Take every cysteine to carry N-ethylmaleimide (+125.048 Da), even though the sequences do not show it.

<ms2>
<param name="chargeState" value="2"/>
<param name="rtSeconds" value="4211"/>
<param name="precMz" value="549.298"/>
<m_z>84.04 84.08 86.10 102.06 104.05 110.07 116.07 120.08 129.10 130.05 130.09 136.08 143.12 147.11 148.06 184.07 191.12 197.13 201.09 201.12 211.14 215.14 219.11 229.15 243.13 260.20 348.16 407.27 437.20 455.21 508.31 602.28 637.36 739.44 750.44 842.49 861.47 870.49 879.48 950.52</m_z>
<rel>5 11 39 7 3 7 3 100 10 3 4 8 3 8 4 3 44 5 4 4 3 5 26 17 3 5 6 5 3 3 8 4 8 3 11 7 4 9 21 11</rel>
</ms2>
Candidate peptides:
- FAELETFIK: 99%
Modifications: none
Formula: C53H80N10O15
Calculated mass: 1096.5805 Da
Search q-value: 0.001
Source protein: 30S ribosomal protein S15 (CELE_M02H5.8, A0A0K3AVS5)
Protein's organism: Caenorhabditis elegans
Neutral mass: 1096.581 Da
Termini: one end was not made by the enzyme
Fragment annotation:
- 120.08: immonium F
- 191.12: a2
- 86.10: immonium L/I
- 219.11: b2
- 879.48: y7
- 84.08: immonium K-NH3
- 950.52: y8
- 750.44: y6
- 129.10: y1-H2O
- 508.31: y4
- 147.11: y1
- 637.36: y5
- 102.06: immonium E
- 348.16: b3
- 260.20: y2
- 215.14: int. EL-CO
- 407.27: y3
- 84.04: immonium E-H2O
- 130.09: y1-NH3
- 861.47: y7-H2O
- 201.09: int. AE
- 243.13: int. EL

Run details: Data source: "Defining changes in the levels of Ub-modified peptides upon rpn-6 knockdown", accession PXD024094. This one is from Caenorhabditis elegans. Digestion enzyme: trypsin. Instrument = Q Exactive HF; fragmentation = HCD.